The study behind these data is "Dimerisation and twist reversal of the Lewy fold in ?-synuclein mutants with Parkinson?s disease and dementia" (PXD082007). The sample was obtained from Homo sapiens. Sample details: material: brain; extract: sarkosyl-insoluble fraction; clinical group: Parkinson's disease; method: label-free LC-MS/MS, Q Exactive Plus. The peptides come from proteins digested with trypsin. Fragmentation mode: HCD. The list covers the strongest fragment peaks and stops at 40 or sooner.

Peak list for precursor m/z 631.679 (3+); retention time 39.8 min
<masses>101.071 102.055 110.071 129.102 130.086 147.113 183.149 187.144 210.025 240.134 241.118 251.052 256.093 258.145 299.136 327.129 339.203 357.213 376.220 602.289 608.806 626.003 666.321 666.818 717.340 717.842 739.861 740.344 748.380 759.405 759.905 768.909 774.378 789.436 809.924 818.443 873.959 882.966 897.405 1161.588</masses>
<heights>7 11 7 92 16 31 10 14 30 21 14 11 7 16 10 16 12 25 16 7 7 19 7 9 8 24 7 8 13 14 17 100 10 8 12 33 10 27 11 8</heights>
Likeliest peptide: KEVPIHRVADISGDTQK, fairly high, 90%
Modifications: none; Formula: C81H137N25O27; Monoisotopic mass: 1892.0116 Da; Explained intensity: 71%; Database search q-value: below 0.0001; From protein: Staphylococcal nuclease domain-containing protein 1 (SND1, Q7KZF4); Protein positions: 497-513
Labelled peaks: y1 +K (147.11), y3 +TQ (376.22), y7 (748.38), y14²⁺ (768.91), y15²⁺ +V (818.44), y16²⁺ +E (882.97), b2 +KE (258.15), b3 +V (357.21), b14²⁺ (759.41), b15²⁺ +T (809.92), b16²⁺ +Q (873.96), y1-H2O (129.10), y1-NH3 (130.09), y14-H2O²⁺ (759.91), b2-H2O (240.13), b2-NH3 (241.12), b3-H2O (339.20), prec-NH3³⁺ (626.00), immonium Q (101.07), immonium E (102.06), immonium H (110.07)